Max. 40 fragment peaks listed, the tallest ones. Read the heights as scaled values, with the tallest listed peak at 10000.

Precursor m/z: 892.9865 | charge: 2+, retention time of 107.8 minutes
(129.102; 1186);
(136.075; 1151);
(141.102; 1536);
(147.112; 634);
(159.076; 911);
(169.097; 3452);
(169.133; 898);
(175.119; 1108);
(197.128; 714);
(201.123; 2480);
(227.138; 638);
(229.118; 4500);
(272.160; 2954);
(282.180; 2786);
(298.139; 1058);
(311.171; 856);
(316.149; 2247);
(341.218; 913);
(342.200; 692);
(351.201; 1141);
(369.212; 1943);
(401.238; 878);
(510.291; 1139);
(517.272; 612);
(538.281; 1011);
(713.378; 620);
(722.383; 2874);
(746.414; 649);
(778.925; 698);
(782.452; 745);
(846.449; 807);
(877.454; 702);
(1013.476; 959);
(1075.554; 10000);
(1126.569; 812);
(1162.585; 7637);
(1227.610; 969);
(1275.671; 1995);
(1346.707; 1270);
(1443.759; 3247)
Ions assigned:
175.119: y1
746.414: y7
877.454: y8
1075.554: y10
538.281: y10²⁺
1162.585: y11
1275.671: y12
1346.707: y13
1443.759: y14
722.383: y14²⁺
778.925: y15²⁺
229.118: b2
342.200: b3
510.291: b5
713.378: y14-H2O²⁺
201.123: a2
141.102: int(PA-CO)
159.076: int(TG)
169.097: int(PA)
272.160: int(ALS)
282.180: int(LPA)
369.212: int(PALS)
Candidates:
1. VELPALSPTMQTGTIAR	99%
Elemental formula: C77H133N21O25S
Explained intensity: 76%
Bond coverage: 9 of 16
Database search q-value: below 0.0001
Source protein: Acetyltransferase component of pyruvate dehydrogenase complex (DLAT, A0A671VAA6)
Position in protein: 86-102
Species: Sparus aurata
Stretches of unproven order: V1-E2, P8-T9, Q11-A16

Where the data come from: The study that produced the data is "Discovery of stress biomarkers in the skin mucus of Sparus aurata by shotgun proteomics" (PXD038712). Derived from Sparus aurata. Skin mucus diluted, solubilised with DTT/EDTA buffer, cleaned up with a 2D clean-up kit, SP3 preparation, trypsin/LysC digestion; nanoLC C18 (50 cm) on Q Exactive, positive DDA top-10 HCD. The sample: material: skin mucus; treatment: hypoxia. Proteins were digested with trypsin. The spectra were recorded on Q Exactive.